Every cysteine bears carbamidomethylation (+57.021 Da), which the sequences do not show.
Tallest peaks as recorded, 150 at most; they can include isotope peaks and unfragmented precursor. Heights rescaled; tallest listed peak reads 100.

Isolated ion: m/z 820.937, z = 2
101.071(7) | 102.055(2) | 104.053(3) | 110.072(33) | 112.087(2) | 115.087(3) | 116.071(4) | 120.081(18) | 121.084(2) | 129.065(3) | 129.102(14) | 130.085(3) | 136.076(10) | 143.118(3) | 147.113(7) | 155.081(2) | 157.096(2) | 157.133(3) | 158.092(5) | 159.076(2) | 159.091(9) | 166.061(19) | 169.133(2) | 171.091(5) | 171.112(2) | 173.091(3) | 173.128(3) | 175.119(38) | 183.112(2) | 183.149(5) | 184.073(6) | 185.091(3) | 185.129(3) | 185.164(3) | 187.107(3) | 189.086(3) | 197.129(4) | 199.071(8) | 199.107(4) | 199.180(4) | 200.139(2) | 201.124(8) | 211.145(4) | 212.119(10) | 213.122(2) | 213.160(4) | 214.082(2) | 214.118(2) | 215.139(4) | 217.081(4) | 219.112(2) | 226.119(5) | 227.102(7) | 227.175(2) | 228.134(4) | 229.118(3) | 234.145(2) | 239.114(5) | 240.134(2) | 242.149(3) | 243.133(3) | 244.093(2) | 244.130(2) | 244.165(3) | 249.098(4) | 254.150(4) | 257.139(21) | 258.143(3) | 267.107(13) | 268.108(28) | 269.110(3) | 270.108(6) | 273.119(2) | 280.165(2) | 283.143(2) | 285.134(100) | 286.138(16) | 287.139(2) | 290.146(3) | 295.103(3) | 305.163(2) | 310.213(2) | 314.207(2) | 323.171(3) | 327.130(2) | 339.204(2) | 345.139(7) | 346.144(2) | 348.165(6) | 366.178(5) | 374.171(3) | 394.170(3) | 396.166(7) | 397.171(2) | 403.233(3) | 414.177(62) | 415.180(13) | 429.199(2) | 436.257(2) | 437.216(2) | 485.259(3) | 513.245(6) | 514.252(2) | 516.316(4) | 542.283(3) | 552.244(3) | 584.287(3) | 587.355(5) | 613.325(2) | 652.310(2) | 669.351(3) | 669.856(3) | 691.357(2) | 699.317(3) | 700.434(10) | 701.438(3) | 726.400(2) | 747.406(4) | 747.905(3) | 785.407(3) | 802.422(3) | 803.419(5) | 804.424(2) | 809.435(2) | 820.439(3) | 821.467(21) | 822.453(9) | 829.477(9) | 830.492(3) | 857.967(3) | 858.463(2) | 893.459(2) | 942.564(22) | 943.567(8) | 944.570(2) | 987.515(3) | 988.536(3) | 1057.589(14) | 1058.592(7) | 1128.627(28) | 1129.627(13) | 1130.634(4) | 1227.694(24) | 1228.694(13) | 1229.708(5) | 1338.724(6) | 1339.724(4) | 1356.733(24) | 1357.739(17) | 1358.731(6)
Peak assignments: y1 +R = 175.119; y2 +D = 290.146; y3 +L = 403.233; y4 +L = 516.316; y5 +A = 587.355; y6 +L = 700.434; y7 +E = 829.477; y8 +I = 942.564; y9 +D = 1057.589; y10 +A = 1128.627; y11 +V = 1227.694; y12 +E = 1356.733; y13++ +H = 747.406; b2 +FH = 285.134; b3 +E = 414.177; b4 +V = 513.245; b5 +A = 584.287; b6 +D = 699.317; y1-NH3 = 158.092; y2-NH3 = 273.119; y12-H2O = 1338.724; b3-H2O = 396.166; a2 = 257.139; int VA-CO = 143.118; int LA-CO = 157.133; int VA = 171.112; int LA = 185.129; int LL-CO = 199.180; int EV-CO = 201.124; int IE-CO = 215.139; int LL = 227.175; int EV = 229.118; int HE-CO = 239.114; int IE = 243.133; int HE-H2O = 249.098; int HE = 267.107; int VAD = 286.138; int HEV-H2O = 348.165; int HEV = 366.178; int EVAD = 415.180; int ADIE = 429.199; int HEVA = 437.216; imm E = 102.055; imm H = 110.072; imm R-NH3 = 112.087; imm F = 120.081; imm F iso1 = 121.084; a2 iso1 = 258.143; int VAD iso1 = 287.139; b3-H2O iso1 = 397.171; b4 iso1 = 514.252; y6 iso1 = 701.438; y13++ iso1 = 747.905; y8 iso1 = 943.567; y8 iso2 = 944.570; y9 iso1 = 1058.592; y10 iso1 = 1129.627; y10 iso2 = 1130.634; y11 iso1 = 1228.694; y11 iso2 = 1229.708; y12-H2O iso1 = 1339.724; y12 iso1 = 1357.739; y12 iso2 = 1358.731
Likeliest peptide: FHEVADIELALLDR
Chance of being right: 99%
Mods: none | Calculated mass: 1639.8570 Da | Bonds covered: 13 of 13 | Species: Neurospora crassa | Measured neutral mass: 1639.859 Da

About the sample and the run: Organism: Neurospora crassa. Recorded for this sample: strain: FGSC 2489; genotype: wild type; medium: Vogel's salts, pre-grown on 2% sucrose; treatment: glucomannodextrins; dose: 2 mM; time: 2 minute. Digestion protease: trypsin. Which instrument? Q Exactive.